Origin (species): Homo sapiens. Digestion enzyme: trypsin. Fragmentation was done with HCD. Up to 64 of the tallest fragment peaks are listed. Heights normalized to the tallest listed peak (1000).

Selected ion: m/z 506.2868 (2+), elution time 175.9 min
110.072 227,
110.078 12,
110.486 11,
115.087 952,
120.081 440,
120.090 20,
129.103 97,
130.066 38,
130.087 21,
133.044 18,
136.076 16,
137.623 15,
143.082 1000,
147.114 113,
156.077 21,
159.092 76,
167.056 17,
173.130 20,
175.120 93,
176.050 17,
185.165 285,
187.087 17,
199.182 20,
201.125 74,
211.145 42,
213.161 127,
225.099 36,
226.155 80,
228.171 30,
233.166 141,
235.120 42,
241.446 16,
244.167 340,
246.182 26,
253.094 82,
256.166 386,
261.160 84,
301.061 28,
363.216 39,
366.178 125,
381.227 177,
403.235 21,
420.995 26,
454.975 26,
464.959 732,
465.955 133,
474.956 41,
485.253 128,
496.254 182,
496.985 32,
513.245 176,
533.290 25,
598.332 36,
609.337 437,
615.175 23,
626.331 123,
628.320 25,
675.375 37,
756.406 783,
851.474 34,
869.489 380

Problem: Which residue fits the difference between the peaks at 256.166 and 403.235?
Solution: They sit 147.069 apart, and that matches phenylalanine (F) (residue mass 147.068).

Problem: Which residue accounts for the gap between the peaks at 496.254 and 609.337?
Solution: The gap is 113.083, which matches leucine or isoleucine (L/I), residue mass 113.084.

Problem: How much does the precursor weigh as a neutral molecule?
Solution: It is 1010.559 Da, since (m/z − 1.00728) × 2 gives that value.

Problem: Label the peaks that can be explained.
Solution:
mz,ion
147.11,y1 +K
244.17,y2 +P
381.23,y3 +H
496.25,y4 +D
609.34,y5 +L
756.41,y6 +F
869.49,y7 +L
143.08,b1 +[Carbamyl]-V
256.17,b2 +L
403.24,b3 +F
129.10,y1-H2O
130.09,y1-NH3
226.16,y2-H2O
363.22,y3-H2O
851.47,y7-H2O
115.09,a1
228.17,a2
225.10,internal DH-CO
233.17,internal LF-CO
235.12,internal HP
253.09,internal DH
261.16,internal LF
366.18,internal LDH
513.25,internal FLDH
110.07,imm. H
120.08,imm. F

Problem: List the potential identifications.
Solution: [Carbamyl]-VLFLDHPK (0.99)

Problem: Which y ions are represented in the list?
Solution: y1, y2, y3, y4, y5, y6 and y7.